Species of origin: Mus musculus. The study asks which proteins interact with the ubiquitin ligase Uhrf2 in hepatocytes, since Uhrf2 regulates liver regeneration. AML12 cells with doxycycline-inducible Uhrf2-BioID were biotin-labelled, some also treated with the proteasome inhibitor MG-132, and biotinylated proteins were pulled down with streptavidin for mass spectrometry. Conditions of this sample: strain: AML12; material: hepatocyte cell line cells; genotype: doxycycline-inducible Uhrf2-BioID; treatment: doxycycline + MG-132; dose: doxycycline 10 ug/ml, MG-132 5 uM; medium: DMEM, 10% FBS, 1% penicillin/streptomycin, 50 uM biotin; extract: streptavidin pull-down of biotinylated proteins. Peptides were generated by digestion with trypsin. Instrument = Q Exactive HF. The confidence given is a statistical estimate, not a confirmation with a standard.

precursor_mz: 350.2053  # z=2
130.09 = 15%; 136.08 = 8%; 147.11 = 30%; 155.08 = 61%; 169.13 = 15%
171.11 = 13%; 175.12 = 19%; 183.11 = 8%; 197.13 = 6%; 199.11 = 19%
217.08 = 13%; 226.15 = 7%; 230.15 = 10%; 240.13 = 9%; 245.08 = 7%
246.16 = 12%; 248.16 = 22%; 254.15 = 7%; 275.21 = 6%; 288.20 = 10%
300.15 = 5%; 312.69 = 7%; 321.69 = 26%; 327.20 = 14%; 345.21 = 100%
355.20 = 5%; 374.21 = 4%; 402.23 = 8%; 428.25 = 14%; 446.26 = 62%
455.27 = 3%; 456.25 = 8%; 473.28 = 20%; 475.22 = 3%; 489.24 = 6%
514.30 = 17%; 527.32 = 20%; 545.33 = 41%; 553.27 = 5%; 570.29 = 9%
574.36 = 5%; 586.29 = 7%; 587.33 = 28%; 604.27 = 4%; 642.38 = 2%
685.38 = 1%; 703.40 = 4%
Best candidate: GPVTPTK
Conf.: secure, 99%
Competing matches: n/a
Molecular formula: C31H54N8O10 | Calculated mass: 698.3963 Da | Mass error: -0.3 ppm | Protein match: Transcription factor MafK (Mafk, Q61827) | Position in protein: 124-130 | Taxon: Mus musculus | Precursor neutral mass: 698.396 Da | Residues the ladder does not order: none
Interpreted peaks: 345.21 = y3; 446.26 = y4; 155.08 = b2; 545.33 = y5; 147.11 = y1; 321.69 = y6 2+; 248.16 = y2; 527.32 = y5-H2O; 199.11 = internal TP; 169.13 = internal PV-CO; 130.09 = y1-NH3; 428.25 = y4-H2O; 327.20 = y3-H2O; 171.11 = internal TP-CO; 230.15 = y2-H2O; 312.69 = y6-H2O 2+; 254.15 = b3; 226.15 = a3; 197.13 = internal PV; 300.15 = internal TPT; 355.20 = b4; 642.38 = y6